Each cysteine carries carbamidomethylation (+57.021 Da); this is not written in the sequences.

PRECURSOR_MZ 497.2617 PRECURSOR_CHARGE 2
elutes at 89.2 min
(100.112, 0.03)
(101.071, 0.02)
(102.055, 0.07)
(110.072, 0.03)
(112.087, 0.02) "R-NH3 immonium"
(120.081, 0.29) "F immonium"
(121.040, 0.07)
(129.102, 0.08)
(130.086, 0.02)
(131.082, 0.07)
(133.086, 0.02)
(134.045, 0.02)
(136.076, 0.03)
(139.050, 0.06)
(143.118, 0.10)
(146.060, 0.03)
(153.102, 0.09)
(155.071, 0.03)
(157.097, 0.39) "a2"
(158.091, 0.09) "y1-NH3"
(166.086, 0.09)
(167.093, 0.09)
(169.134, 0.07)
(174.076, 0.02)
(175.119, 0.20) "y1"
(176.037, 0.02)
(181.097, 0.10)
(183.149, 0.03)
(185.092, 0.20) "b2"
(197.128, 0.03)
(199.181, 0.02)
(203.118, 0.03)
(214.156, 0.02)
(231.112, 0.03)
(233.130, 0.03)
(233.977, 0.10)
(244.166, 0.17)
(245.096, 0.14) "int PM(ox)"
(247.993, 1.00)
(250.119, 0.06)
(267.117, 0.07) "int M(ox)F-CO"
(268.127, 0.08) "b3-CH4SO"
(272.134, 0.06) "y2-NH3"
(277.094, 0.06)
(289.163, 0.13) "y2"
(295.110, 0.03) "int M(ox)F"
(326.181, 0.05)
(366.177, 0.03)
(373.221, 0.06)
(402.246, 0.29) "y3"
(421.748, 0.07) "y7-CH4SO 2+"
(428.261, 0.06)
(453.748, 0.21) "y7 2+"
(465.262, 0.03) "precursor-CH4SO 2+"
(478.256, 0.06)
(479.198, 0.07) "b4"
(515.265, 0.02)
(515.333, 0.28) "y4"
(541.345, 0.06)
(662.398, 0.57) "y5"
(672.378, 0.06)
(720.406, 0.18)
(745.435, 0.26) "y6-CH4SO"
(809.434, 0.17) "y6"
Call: SPM(ox)FIINR (confident, 99%)
Modified residues: oxidation on M3; Elemental formula: C44H72N12O12S; Error: -2.5 ppm; Source protein: Desmoglein-1 (DSG1, Q02413); Species: Homo sapiens; Specificity: one end was not made by the enzyme

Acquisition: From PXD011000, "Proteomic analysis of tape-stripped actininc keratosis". In terms of species, the sample is from Homo sapiens. The sample: material: skin stratum corneum (tape strip); clinical group: normal skin. Proteins were subjected to digestion with trypsin. Fragmentation by HCD; spectra measured on Q Exactive.